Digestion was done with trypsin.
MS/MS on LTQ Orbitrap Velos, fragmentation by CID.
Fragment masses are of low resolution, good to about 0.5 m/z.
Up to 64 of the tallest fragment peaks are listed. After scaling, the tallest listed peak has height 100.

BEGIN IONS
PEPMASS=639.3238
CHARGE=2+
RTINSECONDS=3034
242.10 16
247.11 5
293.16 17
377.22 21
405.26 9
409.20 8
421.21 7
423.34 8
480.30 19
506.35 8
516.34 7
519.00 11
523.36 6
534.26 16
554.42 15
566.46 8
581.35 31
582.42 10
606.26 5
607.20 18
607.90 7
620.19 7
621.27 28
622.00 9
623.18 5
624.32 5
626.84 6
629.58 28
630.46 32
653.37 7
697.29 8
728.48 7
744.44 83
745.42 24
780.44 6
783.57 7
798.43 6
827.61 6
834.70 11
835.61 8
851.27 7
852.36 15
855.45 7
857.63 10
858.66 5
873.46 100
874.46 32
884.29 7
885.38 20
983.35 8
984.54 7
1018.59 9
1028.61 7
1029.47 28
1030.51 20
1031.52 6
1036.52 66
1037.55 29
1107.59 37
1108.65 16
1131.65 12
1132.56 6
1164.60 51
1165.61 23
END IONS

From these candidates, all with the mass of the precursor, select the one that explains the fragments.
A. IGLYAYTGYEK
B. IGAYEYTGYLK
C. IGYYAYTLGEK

Candidate B.

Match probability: 0.99
Peak assignments: 242.10 (b3) | 377.22 (a4) | 405.26 (b4) | 423.34 (y3) | 480.30 (y4) | 516.34 (b5-H2O) | 519.00 (y8^2+) | 534.26 (b5) | 554.42 (y9^2+) | 581.35 (y5) | 582.42 (y5 M+1) | 630.46 (p-H2O^2+) | 697.29 (b6) | 744.44 (y6) | 745.42 (y6 M+1) | 780.44 (b7-H2O) | 798.43 (b7) | 873.46 (y7) | 874.46 (y7 M+1) | 1018.59 (b9 or y8-H2O) | 1036.52 (y8) | 1037.55 (y8 M+1) | 1107.59 (y9) | 1108.65 (y9 M+1) | 1131.65 (b10) | 1132.56 (b10 M+1) | 1164.60 (y10) | 1165.61 (y10 M+1)